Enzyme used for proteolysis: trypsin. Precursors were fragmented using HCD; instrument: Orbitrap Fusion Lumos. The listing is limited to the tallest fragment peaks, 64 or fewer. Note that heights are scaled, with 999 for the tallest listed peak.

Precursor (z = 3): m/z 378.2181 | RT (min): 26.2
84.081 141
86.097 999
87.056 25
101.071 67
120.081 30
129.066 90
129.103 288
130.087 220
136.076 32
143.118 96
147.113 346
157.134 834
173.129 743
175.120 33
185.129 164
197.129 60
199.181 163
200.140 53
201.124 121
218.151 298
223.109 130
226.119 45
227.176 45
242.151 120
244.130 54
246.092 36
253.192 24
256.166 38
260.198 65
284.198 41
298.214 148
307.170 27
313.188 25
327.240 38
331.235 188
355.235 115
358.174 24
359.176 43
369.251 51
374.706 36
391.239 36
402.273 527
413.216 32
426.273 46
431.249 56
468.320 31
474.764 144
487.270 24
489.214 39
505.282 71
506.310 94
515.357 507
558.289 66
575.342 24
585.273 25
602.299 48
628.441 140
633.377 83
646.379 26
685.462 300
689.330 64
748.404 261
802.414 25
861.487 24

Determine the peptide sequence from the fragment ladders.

Precursor m/z = 378.2181, charge = 3+, neutral mass = 1131.632 Da.

y ions read from the C-terminal end; the starting point is water plus a proton (19.018):
y1 147.113: +128.095 = K
y2 260.198: +113.085 = L/I
y3 391.239: +131.041 = M
y4 505.282: +114.043 = N
y5 633.377: +128.095 = K
y6 748.404: +115.027 = D
y7 861.487: +113.083 = L/I
Last y -> MH+ (whole peptide): 271.15 = an unread stretch

Together the steps give <gap 271.15>LDKNMLK, with each open stretch written as its mass. L stands for leucine or isoleucine, which have the same mass.

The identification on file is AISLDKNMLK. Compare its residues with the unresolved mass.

AIS accounts for the 271.15 gap (calc. 271.153).
The peptide's calculated mass is 1131.632 Da.

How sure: secure
Peak annotations:
86.097,imm(L/I)
157.134,a2
147.113,y1
129.103,y1-H2O
748.404,y6
130.087,y1-NH3
185.129,b2
474.764,y8²⁺
84.081,imm(K-NH3)
633.377,y5
505.282,y4
260.198,y2
431.249,y7²⁺
359.176,int. NML
489.214,int. DKNM
374.706,y6²⁺
391.239,y3
87.056,imm(N)
861.487,y7
487.270,y4-H2O
358.174,int. DKN